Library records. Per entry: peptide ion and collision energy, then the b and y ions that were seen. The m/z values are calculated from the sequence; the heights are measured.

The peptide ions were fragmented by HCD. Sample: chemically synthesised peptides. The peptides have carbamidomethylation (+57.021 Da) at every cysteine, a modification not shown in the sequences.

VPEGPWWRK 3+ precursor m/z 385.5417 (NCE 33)
147.113/97 (y1), 197.128/8 (b2), 303.214/29 (y2), 386.716/38 (y5²⁺), 415.227/44 (y6²⁺),
479.748/15 (y7²⁺), 480.245/9 (b5), 489.293/76 (y3), 528.275/24 (y8²⁺), 675.373/50 (y4),
772.425/36 (y5), 829.447/100 (y6), 958.489/56 (y7)

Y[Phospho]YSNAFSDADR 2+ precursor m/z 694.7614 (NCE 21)
175.119/12 (y1), 290.146/9 (y2), 361.183/12 (y3), 407.100/53 (b2), 476.210/17 (y4),
491.715/10 (y9²⁺), 494.132/17 (b3), 563.242/77 (y5), 573.247/7 (y10²⁺), 608.175/12 (b4),
679.212/69 (b5), 710.310/99 (y6), 781.348/41 (y7), 826.281/26 (b6), 895.390/34 (y8),
913.313/3 (b7), 982.422/100 (y9), 1099.377/3 (b9), 1214.404/3 (b10)

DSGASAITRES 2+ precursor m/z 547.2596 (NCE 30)
106.050/4 (y1), 203.066/15 (b2), 260.088/32 (b3), 303.166/2 (y5²⁺), 331.125/20 (b4),
382.201/3 (y7²⁺), 391.194/11 (y3), 418.157/6 (b5), 489.194/10 (b6), 492.241/51 (y4),
602.278/2 (b7), 605.325/55 (y5), 676.362/53 (y6), 763.394/100 (y7), 834.432/15 (y8),
859.427/6 (b9), 891.453/30 (y9), 988.469/4 (b10)

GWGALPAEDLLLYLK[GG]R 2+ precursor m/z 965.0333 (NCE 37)
175.119/9 (y1), 244.108/12 (b2), 301.130/40 (b3), 372.167/16 (b4), 417.257/5 (y2),
485.251/6 (b5), 530.341/7 (y3), 693.404/15 (y4), 806.488/16 (y5), 919.572/14 (y6),
1032.656/24 (y7), 1147.683/12 (y8), 1276.726/10 (y9), 1347.763/11 (y10), 1444.816/100 (y11),
1557.900/5 (y12), 1685.958/2 (y14)